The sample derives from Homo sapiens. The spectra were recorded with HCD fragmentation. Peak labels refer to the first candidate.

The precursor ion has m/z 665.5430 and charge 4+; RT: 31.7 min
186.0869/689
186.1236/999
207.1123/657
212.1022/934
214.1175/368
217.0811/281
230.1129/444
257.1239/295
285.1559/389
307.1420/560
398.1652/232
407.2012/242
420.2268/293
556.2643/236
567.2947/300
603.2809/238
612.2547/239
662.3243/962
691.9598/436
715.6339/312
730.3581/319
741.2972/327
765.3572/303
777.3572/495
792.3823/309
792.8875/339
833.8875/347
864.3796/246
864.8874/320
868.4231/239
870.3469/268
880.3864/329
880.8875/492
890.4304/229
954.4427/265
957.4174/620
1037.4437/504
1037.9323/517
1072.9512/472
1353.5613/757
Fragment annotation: y2 +C(cam)K = 307.1420, y3 +L = 420.2268, y4 +F = 567.2947, y5 +Y = 730.3581, y7 +SH = 954.4427, y14^2 = 864.3796, y16^2 +GE = 957.4174, y17^2 +C(cam) = 1037.4437, y17^3 = 691.9598, y18^2 +A = 1072.9512, y18^3 = 715.6339, b3 +ASA = 230.1129, b3-H2O = 212.1022, b5-NH3 = 398.1652, b20-NH3^2 = 1037.9323, int. AAN = 257.1239, int. ANV = 285.1559, y14^2 13C = 864.8874
Best match: ASAANVAC(cam)GEGDKDETQSHYFLC(cam)K picked at isotope +1 - 90%
Cleavages seen: 10 of 23; From protein: Complement component C1q receptor (CD93, Q9NPY3); Protein positions: 218-241; Taxon: Homo sapiens; Residues the ladder does not order: A1-A3, A4-V6, G9-E10, G11-Q17, S18-H19, C23-K24